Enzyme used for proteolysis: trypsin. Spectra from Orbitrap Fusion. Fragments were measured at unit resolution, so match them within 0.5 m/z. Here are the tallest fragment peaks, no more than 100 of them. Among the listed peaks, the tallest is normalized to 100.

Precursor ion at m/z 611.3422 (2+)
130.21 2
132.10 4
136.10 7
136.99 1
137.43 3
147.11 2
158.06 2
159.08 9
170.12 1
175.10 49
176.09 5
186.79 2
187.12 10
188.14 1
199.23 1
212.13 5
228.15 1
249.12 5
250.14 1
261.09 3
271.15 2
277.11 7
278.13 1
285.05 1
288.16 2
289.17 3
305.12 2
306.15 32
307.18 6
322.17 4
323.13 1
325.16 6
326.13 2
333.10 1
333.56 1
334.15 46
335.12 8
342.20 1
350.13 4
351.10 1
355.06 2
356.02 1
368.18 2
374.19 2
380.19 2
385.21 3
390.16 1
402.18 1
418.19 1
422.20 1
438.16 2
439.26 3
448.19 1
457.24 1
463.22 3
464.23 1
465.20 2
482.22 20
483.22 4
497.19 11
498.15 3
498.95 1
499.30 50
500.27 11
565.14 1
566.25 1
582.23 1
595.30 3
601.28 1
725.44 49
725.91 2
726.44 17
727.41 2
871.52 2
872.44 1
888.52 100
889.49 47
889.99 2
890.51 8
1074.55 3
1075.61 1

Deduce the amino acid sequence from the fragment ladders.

Neutral mass 1220.670 Da (precursor m/z 611.3422, 2+).

y ions in order from the C-terminus, measured from water plus a proton (19.018):
y1 175.10: +156.08 = R
y2 288.16: +113.06 = L/I
y4 499.30: +211.14 = possibly N + P (order not shown)
y6 725.44: +226.14 = possibly E + P, or L/I + L/I (order not shown)
y7 888.52: +163.08 = Y
y8 1074.55: +186.03 = W
Whole peptide (MH+) minus the last y ion: 147.13 = F

b ladder (N-terminus first), start = proton (1.007):
b2 334.15: +333.14 = possibly F + W, or M(+15.99) + W (order not shown)
b3 497.19: +163.04 = Y

Combined: FWY[226.14 Da][211.14 Da]LR. These steps give only the mass of each gap. Read L as L or I.

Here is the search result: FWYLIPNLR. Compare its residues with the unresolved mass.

LI weighs 226.168, for the gap of 226.14.
PN weighs 211.096, for the gap of 211.14.
The peptide's calculated mass is 1220.671 Da.

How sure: confident
Identified fragments:
136.10 imm Y
158.06 y1-NH3
159.08 imm W
175.10 y1
271.15 y2-NH3
288.16 y2
306.15 a2
334.15 b2
385.21 y3-NH3
482.22 y4-NH3
483.22 y4-NH3 isotope
497.19 b3
498.15 b3 isotope
499.30 y4
500.27 y4 isotope
595.30 y5-NH3
725.44 y6
888.52 y7
889.49 y7 isotope
1074.55 y8
1075.61 y8 isotope